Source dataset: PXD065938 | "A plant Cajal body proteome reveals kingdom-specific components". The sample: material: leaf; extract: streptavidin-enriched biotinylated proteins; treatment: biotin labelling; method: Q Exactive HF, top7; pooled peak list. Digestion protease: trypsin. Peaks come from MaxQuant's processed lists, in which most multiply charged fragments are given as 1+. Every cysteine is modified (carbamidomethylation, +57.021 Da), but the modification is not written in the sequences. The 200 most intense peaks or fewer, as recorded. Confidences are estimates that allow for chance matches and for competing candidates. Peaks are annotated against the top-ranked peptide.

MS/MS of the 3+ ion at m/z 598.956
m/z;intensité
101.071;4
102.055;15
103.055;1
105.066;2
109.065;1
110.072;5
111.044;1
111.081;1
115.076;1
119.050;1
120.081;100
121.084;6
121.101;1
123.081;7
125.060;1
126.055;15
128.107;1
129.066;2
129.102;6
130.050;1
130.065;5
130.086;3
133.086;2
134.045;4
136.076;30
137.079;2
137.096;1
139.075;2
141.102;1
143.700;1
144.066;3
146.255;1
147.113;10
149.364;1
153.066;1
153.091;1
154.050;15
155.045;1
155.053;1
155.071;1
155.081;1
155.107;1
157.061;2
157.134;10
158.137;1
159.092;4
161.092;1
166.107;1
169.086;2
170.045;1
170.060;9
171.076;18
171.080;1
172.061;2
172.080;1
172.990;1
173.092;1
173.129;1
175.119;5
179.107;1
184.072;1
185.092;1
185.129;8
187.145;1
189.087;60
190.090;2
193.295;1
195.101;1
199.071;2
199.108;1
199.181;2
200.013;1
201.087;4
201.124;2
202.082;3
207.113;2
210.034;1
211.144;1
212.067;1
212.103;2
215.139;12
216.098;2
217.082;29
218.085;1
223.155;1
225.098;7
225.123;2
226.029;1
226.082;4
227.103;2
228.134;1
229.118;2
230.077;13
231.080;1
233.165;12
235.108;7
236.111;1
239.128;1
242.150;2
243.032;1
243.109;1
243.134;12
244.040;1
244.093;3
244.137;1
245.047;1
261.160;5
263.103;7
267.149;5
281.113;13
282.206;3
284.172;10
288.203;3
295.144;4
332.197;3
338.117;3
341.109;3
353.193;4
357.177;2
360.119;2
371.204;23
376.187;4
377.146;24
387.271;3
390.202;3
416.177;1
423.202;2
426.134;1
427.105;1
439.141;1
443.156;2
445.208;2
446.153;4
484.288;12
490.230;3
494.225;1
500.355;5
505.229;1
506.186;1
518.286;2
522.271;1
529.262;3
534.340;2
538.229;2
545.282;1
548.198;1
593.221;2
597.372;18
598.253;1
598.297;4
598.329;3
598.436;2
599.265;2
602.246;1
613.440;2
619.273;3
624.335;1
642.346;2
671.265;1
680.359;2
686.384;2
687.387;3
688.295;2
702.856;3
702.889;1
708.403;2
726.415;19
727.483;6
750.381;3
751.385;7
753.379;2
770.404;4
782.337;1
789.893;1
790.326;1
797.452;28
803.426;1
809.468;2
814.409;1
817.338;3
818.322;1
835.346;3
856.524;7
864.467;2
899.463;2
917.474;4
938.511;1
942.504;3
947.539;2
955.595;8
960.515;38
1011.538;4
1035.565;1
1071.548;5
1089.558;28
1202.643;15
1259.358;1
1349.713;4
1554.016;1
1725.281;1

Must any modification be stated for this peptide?
No, there is none to report.

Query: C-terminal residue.
Lysine, K.

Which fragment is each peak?
mz,ion
147.113,y1 +K
284.172,y2 +H
371.204,y3 +S
484.288,y4 +I
726.415,y6 +EL
797.452,y7 +A
960.515,y8 +Y
1089.558,y9 +E
545.282,y9^2
1202.643,y10 +L
1349.713,y11 +F
789.893,y13^2 +ND
217.082,b2 +SE
446.153,b4 +ND
593.221,b5 +F
835.346,b7 +LE
129.102,y1-H2O
130.086,y1-NH3
353.193,y3-H2O
708.403,y6-H2O
942.504,y8-H2O
1071.548,y9-H2O
199.071,b2-H2O
688.295,b6-H2O
817.338,b7-H2O
818.322,b7-NH3
189.087,a2
173.092,int AE-CO
173.129,int IS-CO
201.087,int AE
201.124,int IS
202.082,int ND-CO
207.113,int YA-CO
215.139,int LE-CO
216.098,int EN-CO
225.098,int SH
225.123,int LE-H2O
226.082,int EN-H2O
230.077,int ND
233.165,int FL-CO
235.108,int YA
243.134,int LE
244.093,int EN
261.160,int FL
263.103,int DF
376.187,int DFL
377.146,int NDF
390.202,int FLE
490.230,int NDFL
505.229,int DFLE
506.186,int ENDF
102.055,imm(E)
110.072,imm(H)
120.081,imm(F)
136.076,imm(Y)
121.084,imm(F) 13C
137.079,imm(Y) 13C
190.090,a2 13C
218.085,b2 13C
231.080,int ND 13C
236.111,int YA 13C
244.137,int LE 13C

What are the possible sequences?
SENDFLEYAELISHK (confidence 0.99)

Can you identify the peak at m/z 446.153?
At m/z 446.153: b4, corresponding to the first 4 residues (SEND), charge 1+.

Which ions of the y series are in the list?
y1, y2, y3, y4, y6, y7, y8, y9, y10, y11 and y13.

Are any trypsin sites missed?
Zero.